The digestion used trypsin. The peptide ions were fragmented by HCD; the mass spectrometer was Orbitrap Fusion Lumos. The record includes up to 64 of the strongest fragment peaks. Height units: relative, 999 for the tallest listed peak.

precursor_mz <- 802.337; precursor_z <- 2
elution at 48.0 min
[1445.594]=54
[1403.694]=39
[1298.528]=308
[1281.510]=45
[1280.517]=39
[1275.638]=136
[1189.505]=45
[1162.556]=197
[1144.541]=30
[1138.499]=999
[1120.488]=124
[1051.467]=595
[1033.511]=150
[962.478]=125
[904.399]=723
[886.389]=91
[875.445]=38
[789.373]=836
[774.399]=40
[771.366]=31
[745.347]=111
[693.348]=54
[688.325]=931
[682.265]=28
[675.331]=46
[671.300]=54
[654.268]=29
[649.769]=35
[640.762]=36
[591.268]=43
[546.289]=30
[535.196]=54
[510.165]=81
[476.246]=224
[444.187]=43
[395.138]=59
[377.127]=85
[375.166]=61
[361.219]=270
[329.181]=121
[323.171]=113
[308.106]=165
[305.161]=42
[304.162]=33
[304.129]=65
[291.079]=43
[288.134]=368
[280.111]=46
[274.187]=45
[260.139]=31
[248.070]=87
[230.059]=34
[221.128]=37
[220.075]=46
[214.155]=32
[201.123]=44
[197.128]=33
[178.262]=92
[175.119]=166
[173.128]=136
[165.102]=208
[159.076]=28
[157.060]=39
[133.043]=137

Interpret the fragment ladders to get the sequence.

A precursor at m/z 802.337 with charge 2+ means a neutral mass of 1602.659 Da.

In the y series, reading runs from the C-terminus and begins at water plus a proton (19.018):
y1 175.119: +156.101 = R
y2 274.187: +99.068 = V
y3 361.219: +87.032 = S
y4 476.246: +115.027 = D
y5 591.268: +115.022 = D
y6 688.325: +97.057 = P
y7 789.373: +101.048 = T
y8 904.399: +115.026 = D
y9 1051.467: +147.068 = F
y10 1138.499: +87.032 = S
y11 1298.528: +160.029 = C(+57.02)
y12 1445.594: +147.066 = F
From the end of the y ladder to the whole peptide (MH+): 158.07 = a gap that may be A + S, or G + T (this step gives no order)

These steps get as far as [gap 158.07]FC[Carbamidomethyl]SFDTPDDSVR, leaving the gaps open.

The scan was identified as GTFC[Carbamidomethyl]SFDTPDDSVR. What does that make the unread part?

GT accounts for the 158.07 gap (calc. 158.069).
Peptide mass: 1602.662 Da (calculated).

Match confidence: very strong
Ion assignments: 133.043 -> imm C(cam), 159.076 -> b2, 175.119 -> y1, 220.075 -> int(C[Carbamidomethyl]S-CO), 230.059 -> int(C[Carbamidomethyl]S-H2O), 248.070 -> int(C[Carbamidomethyl]S), 274.187 -> y2, 280.111 -> int(FC[Carbamidomethyl]-CO), 288.134 -> b3-H2O, 308.106 -> int(FC[Carbamidomethyl]), 361.219 -> y3, 377.127 -> int(FC[Carbamidomethyl]S-H2O), 395.138 -> int(FC[Carbamidomethyl]S), 444.187 -> y8-NH3^2+, 476.246 -> y4, 510.165 -> int(C[Carbamidomethyl]SFD), 535.196 -> b5-H2O, 591.268 -> y5, 640.762 -> y11-H2O^2+, 649.769 -> y11^2+, 671.300 -> y6-NH3, 682.265 -> b6-H2O, 688.325 -> y6, 771.366 -> y7-H2O, 789.373 -> y7, 886.389 -> y8-H2O, 904.399 -> y8, 1051.467 -> y9, 1120.488 -> y10-H2O, 1138.499 -> y10, 1280.517 -> y11-H2O, 1281.510 -> y11-NH3, 1298.528 -> y11, 1445.594 -> y12